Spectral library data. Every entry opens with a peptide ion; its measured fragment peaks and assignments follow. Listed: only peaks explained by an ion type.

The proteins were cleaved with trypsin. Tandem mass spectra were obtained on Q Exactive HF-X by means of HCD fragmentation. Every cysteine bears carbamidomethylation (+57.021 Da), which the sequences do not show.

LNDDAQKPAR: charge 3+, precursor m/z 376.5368
101.072 = 0.124 <imm Q>, 175.122 = 0.312 <y1>, 228.137 = 0.150 <b2>,
302.103 = 0.146 <int DDA>, 335.709 = 0.365 <y6++>, 343.213 = 1.000 <y3>,
345.110 = 0.178 <int NDD>, 393.221 = 0.309 <y7++>, 450.735 = 0.606 <y8++>,
471.310 = 0.469 <y4>, 499.246 = 0.682 <y9-NH3++>, 507.757 = 0.841 <y9++>,
670.404 = 0.318 <y6>, 785.442 = 0.154 <y7>
P(correct): 99%

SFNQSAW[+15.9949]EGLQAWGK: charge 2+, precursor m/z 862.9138
120.083 = 0.225 <imm F>, 129.104 = 0.327 <y1-H2O>, 130.088 = 0.159 <y1-NH3>,
147.115 = 0.372 <y1>, 186.126 = 0.118 <y2-H2O>, 204.137 = 0.947 <y2>,
207.116 = 0.858 <a2>, 235.110 = 0.437 <b2>, 349.156 = 0.171 <b3>,
390.220 = 0.600 <y3>, 461.257 = 0.563 <y4>, 477.213 = 0.150 <b4>,
490.203 = 1.000 <int SAW[+15.9949]E>, 564.246 = 0.128 <b5>, 572.287 = 0.142 <y5-NH3>,
589.319 = 0.299 <y5>, 759.425 = 0.524 <y7>, 888.469 = 0.330 <y8>,
1090.547 = 0.552 <y9>, 1161.583 = 0.537 <y10>, 1248.616 = 0.710 <y11>
P(correct): 90%